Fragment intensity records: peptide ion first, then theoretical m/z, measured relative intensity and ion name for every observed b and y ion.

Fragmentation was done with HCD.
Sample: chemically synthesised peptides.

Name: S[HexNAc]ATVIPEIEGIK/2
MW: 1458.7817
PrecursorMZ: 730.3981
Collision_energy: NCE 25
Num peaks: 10
393.2238 2 y7++
446.2609 3 y4
449.7658 3 y8++
463.2035 2 b3
549.8239 4 y10++
559.3450 3 y5
785.4404 100 y7
898.5244 27 y8
997.5928 11 y9
1098.6405 6 y10

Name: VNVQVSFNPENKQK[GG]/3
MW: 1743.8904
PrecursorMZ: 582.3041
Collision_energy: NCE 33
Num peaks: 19
214.1186 100 b2
261.1557 26 y1
313.1870 25 b3
389.2143 13 y2
429.2274 40 y6++
441.2456 19 b4
486.2489 3 y7++
517.3093 16 y3
540.3140 6 b5
627.3461 3 b6
631.3522 31 y4
760.3948 11 y5
823.4183 4 y13++
857.4476 48 y6
888.4574 2 b8
971.4905 6 y7
1118.5588 2 y8
1205.5909 4 y9
1304.6593 2 y10

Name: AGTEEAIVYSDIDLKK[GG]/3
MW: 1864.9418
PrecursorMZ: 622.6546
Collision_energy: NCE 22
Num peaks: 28
129.0659 5 b2
230.1135 9 b3
261.1557 15 y1
359.1561 7 b4
365.7265 15 y5++
389.2507 16 y2
423.2400 8 y6++
466.7560 25 y7++
488.1987 6 b5
502.3347 23 y3
548.2877 55 y8++
559.2358 17 b6
597.8219 29 y9++
617.3617 100 y4
672.3199 38 b7
689.8824 20 y11++
730.4457 31 y5
754.4037 33 y12++
771.3883 46 b8
818.9250 22 y13++
845.4727 44 y6
869.4489 19 y14++
897.9597 14 y15++
932.5048 73 y7
934.4517 14 b9
1095.5681 35 y8
1136.5106 21 b11
1194.6365 9 y9

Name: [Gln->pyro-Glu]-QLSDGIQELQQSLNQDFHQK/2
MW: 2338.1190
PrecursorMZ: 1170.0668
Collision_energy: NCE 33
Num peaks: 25
147.1128 6 y1
225.1234 7 b2
275.1714 15 y2
312.1554 10 b3
412.2303 29 y3
427.1823 16 b4
484.2038 100 b5
559.2987 28 y4
597.2878 44 b6
674.3256 18 y5
725.3464 10 b7
743.3759 5 y12++
802.3842 10 y6
854.3890 39 b8
916.4272 28 y7
928.4685 3 y15++
956.9792 2 y16++
967.4731 7 b9
1029.5112 14 y8
1116.5432 37 y9
1244.6018 16 y10
1372.6604 15 y11
1485.7445 18 y12
1614.7871 13 y13
1742.8456 4 y14

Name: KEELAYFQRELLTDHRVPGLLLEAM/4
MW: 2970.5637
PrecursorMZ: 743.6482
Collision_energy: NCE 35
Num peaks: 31
150.0583 100 y1
221.0954 53 y2
258.1448 5 b2
350.1380 5 y3
387.1874 5 b3
463.2221 1 y4
500.2715 4 b4
541.2910 1 b13+++
571.3086 4 b5
583.3036 1 b9++
647.8250 3 b10++
677.3533 3 b16+++
704.3670 6 b11++
710.3761 3 b17+++
734.3719 2 b6
760.9090 3 b12++
761.7342 15 b19+++
799.4289 54 b20+++
811.4329 2 b13++
837.1236 53 b21+++
843.4645 1 y8
868.9464 12 b14++
874.8182 10 b22+++
917.8325 9 b23+++
941.5115 1 b24+++
942.5328 2 y9
1065.0605 2 b17++
1142.0977 2 b19++
1198.6396 12 b20++
1255.1818 8 b21++
1311.7238 2 b22++

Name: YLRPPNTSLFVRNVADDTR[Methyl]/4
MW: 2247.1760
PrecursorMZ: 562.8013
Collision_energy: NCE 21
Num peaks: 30
277.1547 12 b2
290.1823 8 y2
371.2057 10 b6++
402.8790 4 y10+++
405.2092 1 y3
421.7296 18 b7++
433.2558 4 b3
440.5737 6 y11+++
465.2456 17 b8++
469.5844 3 y12+++
480.7465 4 y8++
503.2670 3 y13+++
520.2361 4 y4
521.7877 13 b9++
530.2807 14 y9++
553.3106 2 b14+++
591.2733 4 y5
595.3218 6 b10++
603.8149 73 y10++
605.9831 9 y16+++
658.0168 100 y17+++
660.3569 54 y11++
695.7115 34 y18+++
703.8730 28 y12++
741.4042 8 b6
754.3968 15 y13++
779.9281 2 b13++
811.4183 3 y14++
842.4519 5 b7
929.4839 5 b8

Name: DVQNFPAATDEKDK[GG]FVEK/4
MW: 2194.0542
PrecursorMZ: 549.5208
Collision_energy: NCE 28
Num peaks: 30
147.1128 8 y1
215.1026 15 b2
276.1554 8 y2
343.1612 12 b3
375.2238 3 y3
451.5612 5 y10+++
457.2041 26 b4
475.2403 2 y11+++
504.2797 4 y7++
522.2922 4 y4
531.2703 56 y13+++
568.8010 23 y8++
580.2931 6 y14+++
604.2725 43 b5
618.3074 2 y15+++
626.3144 25 y9++
660.9936 4 y16+++
676.8383 48 y10++
701.3253 4 b6
712.3568 81 y11++
747.8754 58 y12++
764.4301 5 y5
772.3624 5 b7
796.4017 100 y13++
869.9360 9 y14++
879.4570 7 y6
926.9574 3 y15++
1007.5520 2 y7
1136.5946 2 y8
1251.6216 2 y9

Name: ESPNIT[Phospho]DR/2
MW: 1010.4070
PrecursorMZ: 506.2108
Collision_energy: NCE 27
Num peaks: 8
175.1190 7 y1
217.0819 6 b2
290.1459 5 y2
398.1735 100 y6++
441.6895 3 y7++
471.1599 9 y3
584.2440 2 y4
795.3397 16 y6

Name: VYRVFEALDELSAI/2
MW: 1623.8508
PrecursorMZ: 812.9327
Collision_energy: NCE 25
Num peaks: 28
132.1019 18 y1
203.1390 37 y2
263.1390 3 b2
290.1711 27 y3
403.2551 7 y4
419.2401 9 b3
433.2320 4 b7++
489.7740 8 b8++
518.3085 7 b4
532.2977 4 y5
547.2875 30 b9++
611.8088 100 b10++
647.3246 7 y6
665.3770 18 b5
668.3508 30 b11++
711.8668 44 b12++
747.3854 10 b13++
760.4087 2 y7
794.4196 23 b6
831.4458 3 y8
865.4567 27 b7
960.4884 3 y9
978.5407 56 b8
1093.5676 37 b9
1222.6102 90 b10
1335.6943 52 b11
1422.7263 23 b12
1493.7634 10 b13

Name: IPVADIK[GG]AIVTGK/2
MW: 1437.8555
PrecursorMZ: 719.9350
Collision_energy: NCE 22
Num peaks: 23
147.1128 5 y1
204.1343 6 y2
211.1441 10 b2
305.1819 18 y3
310.2125 10 b3
381.2496 8 b4
404.2504 13 y4
496.2766 8 b5
517.3344 4 y5
588.3715 9 y6
609.3607 7 b6
614.8666 7 y11++
663.3930 100 y12++
830.5094 9 y7
851.4985 5 b7
922.5356 7 b8
943.5935 7 y8
1035.6198 9 b9
1058.6205 15 y9
1129.6576 20 y10
1134.6881 12 b10
1228.7260 13 y11
1235.7358 4 b11

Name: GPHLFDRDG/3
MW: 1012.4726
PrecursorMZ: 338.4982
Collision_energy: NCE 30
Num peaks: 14
146.5739 2 b3++
155.0815 2 b2
191.0663 3 y2
292.1404 27 b3
305.1350 2 y5++
347.1674 47 y3
405.2245 5 b4
430.2065 31 y7++
462.1943 100 y4
469.7276 2 b8++
478.7329 6 y8++
609.2627 47 y5
722.3468 38 y6
859.4057 6 y7